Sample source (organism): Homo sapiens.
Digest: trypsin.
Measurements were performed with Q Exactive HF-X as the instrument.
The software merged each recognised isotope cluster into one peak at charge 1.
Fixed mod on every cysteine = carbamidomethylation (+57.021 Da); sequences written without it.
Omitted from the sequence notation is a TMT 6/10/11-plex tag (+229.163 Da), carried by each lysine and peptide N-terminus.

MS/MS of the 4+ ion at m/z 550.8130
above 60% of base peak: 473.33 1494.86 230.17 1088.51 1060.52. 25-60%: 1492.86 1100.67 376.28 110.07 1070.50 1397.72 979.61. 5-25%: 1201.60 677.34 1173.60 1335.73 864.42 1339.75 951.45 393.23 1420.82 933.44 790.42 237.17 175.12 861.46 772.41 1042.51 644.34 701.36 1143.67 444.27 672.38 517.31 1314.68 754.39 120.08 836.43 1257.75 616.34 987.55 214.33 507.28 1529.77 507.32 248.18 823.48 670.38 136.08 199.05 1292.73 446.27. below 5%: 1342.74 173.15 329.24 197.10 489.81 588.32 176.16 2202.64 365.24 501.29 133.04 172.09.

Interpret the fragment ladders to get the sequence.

In neutral form, the 4+ precursor at m/z 550.8130 has a mass of 2199.223 Da.

b series | from N-terminus | start H+ (1.007):
b1 393.23: +392.22 = Y with the terminal +229.16
b 507.28: +114.05 = a mass that would fit N, or G + G
b 644.34: +137.06 = H
b 701.36: +57.02 = G
b 864.42: +163.06 = Y
b 951.45: +87.03 = S
b 1088.51: +137.06 = H
b 1201.60: +113.09 = L/I
b 1314.68: +113.08 = L/I
b 1529.77: +215.09 = a gap (could be N + T, or Q + S, in either order)
Step from the last b ion to MH+ less water: 652.45 = a gap, not read here

The steps fix Y<gap 114.05>HGYSHLL<gap 215.09><gap 652.45>, where a mass stands for residues that they leave open. L = Leu or Ile.

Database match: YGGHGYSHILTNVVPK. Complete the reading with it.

The gap of 114.05 is GG, calculated 114.043.
The gap of 215.09 is TN, calculated 215.091.
The gap of 652.45 is VVPK(tmt), calculated 652.447.
Its calculated mass is 2199.221 Da, and the precursor gives 2199.223.

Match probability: 99%
Peaks accounted for: {"376.28": "y1", "473.33": "y2", "237.17": "y2++", "446.27": "y10+++", "393.23": "b1", "507.28": "b3", "644.34": "b4", "701.36": "b5", "864.42": "b6", "951.45": "b7", "1088.51": "b8", "1201.60": "b9", "1314.68": "b10", "1529.77": "b12", "933.44": "b7-H2O", "1070.50": "b8-H2O", "1397.72": "b11-H2O", "365.24": "a1", "616.34": "a4", "836.43": "a6", "1060.52": "a8", "1173.60": "a9", "110.07": "H immonium", "136.08": "Y immonium", "230.17": "whole tag"}